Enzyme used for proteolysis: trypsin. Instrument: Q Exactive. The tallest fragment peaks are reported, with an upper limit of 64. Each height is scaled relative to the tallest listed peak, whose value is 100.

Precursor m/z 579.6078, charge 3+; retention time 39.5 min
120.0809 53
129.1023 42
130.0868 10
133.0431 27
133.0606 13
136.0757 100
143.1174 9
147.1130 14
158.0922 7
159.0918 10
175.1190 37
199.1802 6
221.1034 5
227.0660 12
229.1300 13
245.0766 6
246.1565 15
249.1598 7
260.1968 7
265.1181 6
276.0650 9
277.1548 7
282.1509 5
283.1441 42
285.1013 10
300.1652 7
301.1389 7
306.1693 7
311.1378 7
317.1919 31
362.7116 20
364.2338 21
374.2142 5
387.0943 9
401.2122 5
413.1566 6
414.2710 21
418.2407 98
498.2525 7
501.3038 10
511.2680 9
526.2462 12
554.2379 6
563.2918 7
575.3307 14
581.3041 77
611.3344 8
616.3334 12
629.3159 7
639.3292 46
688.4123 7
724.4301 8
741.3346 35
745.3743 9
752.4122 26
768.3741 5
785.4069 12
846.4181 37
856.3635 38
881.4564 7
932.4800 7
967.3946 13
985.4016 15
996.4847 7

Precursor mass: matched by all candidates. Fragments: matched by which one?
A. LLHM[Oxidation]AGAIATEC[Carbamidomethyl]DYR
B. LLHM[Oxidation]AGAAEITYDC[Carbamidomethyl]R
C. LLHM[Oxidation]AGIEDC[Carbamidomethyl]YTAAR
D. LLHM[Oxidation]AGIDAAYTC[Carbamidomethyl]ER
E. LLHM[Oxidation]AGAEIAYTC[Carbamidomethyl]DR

C - LLHM[Oxidation]AGIEDC[Carbamidomethyl]YTAAR. Count the b and y ions that match: 4 for A, 4 for B, 14 for C, 6 for D and 4 for E.

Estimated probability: 0.99
Ions assigned:
m/z 136.0757: imm(Y)
m/z 418.2407: y4
m/z 581.3041: y5
m/z 639.3292: b6
m/z 856.3635: y7
m/z 175.1190: y1
m/z 741.3346: y6
m/z 317.1919: y3
m/z 133.0431: imm(C(cam))
m/z 752.4122: b7
m/z 364.2338: b3
m/z 985.4016: y8
m/z 246.1565: y2
m/z 575.3307: b6-CH4SO
m/z 229.1300: y2-NH3
m/z 967.3946: y8-H2O
m/z 227.0660: int ED-H2O
m/z 285.1013: int HM[Oxidation]
m/z 511.2680: b4
m/z 276.0650: int DC[Carbamidomethyl]
m/z 611.3344: a6
m/z 881.4564: b8
m/z 300.1652: y3-NH3
m/z 996.4847: b9
m/z 688.4123: b7-CH4SO
m/z 158.0922: y1-NH3
m/z 932.4800: b9-CH4SO
m/z 563.2918: y5-H2O
m/z 199.1802: a2
m/z 245.0766: int ED
m/z 265.1181: int YT
m/z 401.2122: y4-NH3
m/z 282.1509: y5-H2O++